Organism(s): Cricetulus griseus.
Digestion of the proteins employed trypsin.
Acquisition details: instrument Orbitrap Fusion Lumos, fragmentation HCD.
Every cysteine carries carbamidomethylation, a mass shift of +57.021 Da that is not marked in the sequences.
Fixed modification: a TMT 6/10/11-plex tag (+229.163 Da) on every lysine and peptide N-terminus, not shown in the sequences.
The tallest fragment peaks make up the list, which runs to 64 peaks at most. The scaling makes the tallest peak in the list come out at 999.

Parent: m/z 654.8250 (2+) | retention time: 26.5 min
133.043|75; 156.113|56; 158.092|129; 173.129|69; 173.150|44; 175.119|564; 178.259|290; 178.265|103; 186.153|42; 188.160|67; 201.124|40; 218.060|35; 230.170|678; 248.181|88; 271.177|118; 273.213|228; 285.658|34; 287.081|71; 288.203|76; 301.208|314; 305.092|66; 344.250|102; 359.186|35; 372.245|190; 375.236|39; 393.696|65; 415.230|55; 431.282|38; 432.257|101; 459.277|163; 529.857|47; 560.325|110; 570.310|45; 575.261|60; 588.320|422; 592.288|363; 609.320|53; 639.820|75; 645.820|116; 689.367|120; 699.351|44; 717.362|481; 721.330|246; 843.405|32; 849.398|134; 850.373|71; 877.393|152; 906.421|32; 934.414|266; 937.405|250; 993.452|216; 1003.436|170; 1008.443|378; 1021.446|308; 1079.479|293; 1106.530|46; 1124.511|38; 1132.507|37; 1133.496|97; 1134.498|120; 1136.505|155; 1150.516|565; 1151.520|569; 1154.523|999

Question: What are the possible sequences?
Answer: AASEECGSLR [0.99]

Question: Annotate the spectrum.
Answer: 230.170 cleaved tag | 175.119 y1 | 717.362 b5 | 588.320 b4 | 1008.443 y9 | 592.288 y5 | 301.208 b1 | 1021.446 b8 | 934.414 b7 | 937.405 y8 | 721.330 y6 | 273.213 a1 | 993.452 a8 | 372.245 b2 | 1003.436 b8-H2O | 459.277 b3 | 877.393 b6 | 849.398 a6 | 158.092 y1-NH3 | 689.367 a5 | 271.177 y2-NH3 | 645.820 prec-H2O(2+) | 560.325 a4 | 344.250 a2 | 432.257 y4 | 288.203 y2 | 133.043 imm(C(cam)) | 850.373 y7 | 287.081 int(CGS-H2O) | 173.129 int(SL-CO) | 305.092 int(CGS) | 575.261 y5-NH3 | 415.230 y4-NH3 | 570.310 b4-H2O | 699.351 b5-H2O | 201.124 int(SL) | 375.236 y3 | 431.282 a3 | 218.060 int(CG) | 906.421 a7